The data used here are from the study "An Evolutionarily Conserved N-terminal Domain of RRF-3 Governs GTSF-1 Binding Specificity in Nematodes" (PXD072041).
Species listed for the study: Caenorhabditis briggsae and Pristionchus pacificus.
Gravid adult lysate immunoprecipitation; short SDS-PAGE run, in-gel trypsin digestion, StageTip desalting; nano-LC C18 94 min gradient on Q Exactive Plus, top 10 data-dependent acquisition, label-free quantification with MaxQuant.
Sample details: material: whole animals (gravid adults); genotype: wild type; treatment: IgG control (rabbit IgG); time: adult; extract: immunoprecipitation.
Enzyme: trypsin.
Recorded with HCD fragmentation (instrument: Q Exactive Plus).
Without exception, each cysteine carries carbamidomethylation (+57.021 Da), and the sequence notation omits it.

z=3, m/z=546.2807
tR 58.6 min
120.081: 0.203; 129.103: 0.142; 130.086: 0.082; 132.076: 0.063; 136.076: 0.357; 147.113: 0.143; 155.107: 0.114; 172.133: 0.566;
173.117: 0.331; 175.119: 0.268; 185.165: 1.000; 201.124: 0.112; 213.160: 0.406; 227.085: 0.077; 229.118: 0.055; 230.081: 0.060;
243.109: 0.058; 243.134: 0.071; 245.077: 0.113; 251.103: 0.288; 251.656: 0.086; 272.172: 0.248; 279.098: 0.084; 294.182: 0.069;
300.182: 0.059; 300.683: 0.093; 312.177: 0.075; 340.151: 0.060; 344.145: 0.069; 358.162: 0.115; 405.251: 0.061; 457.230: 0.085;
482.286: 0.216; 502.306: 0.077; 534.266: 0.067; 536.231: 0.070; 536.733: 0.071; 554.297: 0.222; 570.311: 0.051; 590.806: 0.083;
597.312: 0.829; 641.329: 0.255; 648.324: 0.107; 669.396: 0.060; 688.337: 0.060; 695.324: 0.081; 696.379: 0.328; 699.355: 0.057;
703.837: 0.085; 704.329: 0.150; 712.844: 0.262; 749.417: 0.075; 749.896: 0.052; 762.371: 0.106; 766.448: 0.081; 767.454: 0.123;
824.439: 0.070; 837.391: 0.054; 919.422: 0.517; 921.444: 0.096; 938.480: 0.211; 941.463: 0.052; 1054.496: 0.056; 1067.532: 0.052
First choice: IVEDLENQVN[+0.9840]GLHR
Certainty: 99%
Could also be: n/a
Modifications: deamidation on N10
Elemental formula: C69H113N21O25
Calculated monoisotopic mass: 1635.8216 Da
Intensity explained: 52%
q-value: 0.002
Protein: Myosin-3 (WBGene00094650, A0A2A6C1A8)
Taxon: Pristionchus pacificus
Fragment ions:
175.119: y1
185.165: a2
201.124: int. VE-CO
213.160: b2
229.118: int. VE
243.109: int. NQ
243.134: int. LE
245.077: int. ED
312.177: y2
340.151: int. EDL-H2O
344.145: int. VED
358.162: int. EDL
457.230: b4
482.286: y4
534.266: y9++
570.311: b5
590.806: y10++
597.312: y5
648.324: y11++
696.379: y6
699.355: b6
703.837: y12-H2O++
704.329: y12-NH3++
712.844: y12++
762.371: y13++
824.439: y7
921.444: y8-NH3
938.480: y8
941.463: b8
1067.532: y9